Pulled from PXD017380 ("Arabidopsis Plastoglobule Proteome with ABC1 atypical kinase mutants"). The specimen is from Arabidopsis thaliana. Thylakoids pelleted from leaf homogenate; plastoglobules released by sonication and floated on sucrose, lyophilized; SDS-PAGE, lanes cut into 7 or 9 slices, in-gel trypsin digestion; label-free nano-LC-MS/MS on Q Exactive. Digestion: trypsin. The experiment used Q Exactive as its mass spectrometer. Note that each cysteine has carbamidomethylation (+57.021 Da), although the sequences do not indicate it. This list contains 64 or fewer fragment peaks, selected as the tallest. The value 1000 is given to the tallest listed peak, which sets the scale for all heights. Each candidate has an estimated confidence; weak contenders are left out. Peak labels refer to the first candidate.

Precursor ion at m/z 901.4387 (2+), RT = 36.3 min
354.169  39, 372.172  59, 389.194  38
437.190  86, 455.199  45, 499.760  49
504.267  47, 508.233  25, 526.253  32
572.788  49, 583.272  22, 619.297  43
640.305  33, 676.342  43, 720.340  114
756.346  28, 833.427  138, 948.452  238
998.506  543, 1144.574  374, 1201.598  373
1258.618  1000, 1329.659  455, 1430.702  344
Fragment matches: no assignments
Possible peptides: unknown